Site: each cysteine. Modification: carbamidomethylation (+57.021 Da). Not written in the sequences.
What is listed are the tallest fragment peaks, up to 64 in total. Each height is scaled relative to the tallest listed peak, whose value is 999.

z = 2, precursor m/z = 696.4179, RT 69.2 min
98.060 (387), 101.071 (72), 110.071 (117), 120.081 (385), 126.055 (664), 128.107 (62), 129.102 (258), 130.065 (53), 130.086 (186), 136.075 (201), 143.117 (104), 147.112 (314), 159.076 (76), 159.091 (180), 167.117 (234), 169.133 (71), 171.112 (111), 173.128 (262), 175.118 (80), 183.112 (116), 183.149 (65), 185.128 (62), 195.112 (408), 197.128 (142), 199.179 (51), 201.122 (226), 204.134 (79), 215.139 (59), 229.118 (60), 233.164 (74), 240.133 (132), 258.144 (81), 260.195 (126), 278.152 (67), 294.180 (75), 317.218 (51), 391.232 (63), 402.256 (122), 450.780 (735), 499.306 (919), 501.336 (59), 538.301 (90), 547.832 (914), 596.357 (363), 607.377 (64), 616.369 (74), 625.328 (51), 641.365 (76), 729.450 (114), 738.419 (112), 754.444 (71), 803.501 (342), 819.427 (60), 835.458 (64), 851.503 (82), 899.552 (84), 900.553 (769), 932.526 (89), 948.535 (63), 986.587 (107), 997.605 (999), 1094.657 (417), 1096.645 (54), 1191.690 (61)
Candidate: VTPPPPPVFSLLK
Probability correct: 0.99
Formula: C69H110N14O16 | Calculated monoisotopic mass: 1390.8224 Da | Explained intensity: 69% | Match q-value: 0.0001 | From protein: Calcium-activated chloride channel regulator 4 (CLCA4, Q14CN2) | Protein positions: 289-301 | Taxon: Homo sapiens | Order not shown by the fragments: V1-T2, P7-V8, S10-L11
Peaks accounted for: y1 = 147.112, y2 = 260.195, y5 = 607.377, y7 = 803.501, y7++ = 402.256, y8 = 900.553, y8++ = 450.780, y9 = 997.605, y9++ = 499.306, y10 = 1094.657, y10++ = 547.832, y11++ = 596.357, b2 = 201.122, b9 = 932.526, y1-H2O = 129.102, y1-NH3 = 130.086, b2-H2O = 183.112, a2 = 173.128, int. PP-CO = 167.117, int. PV-CO = 169.133, int. PP = 195.112, int. PV = 197.128, int. PPV = 294.180, int. PPPV = 391.232, int. PPPVF = 538.301, int. PPPVFS = 625.328, int. PPVFSL = 641.365, F immonium = 120.081

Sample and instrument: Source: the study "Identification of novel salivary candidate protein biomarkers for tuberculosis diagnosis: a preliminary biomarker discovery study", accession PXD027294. Derived from Homo sapiens. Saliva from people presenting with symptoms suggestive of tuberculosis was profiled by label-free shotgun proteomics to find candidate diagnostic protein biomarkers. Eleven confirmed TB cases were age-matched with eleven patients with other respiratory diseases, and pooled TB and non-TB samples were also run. Recorded for this sample: material: saliva. Digestion of the proteins employed trypsin. MS2 spectra: HCD, acquired on Q Exactive.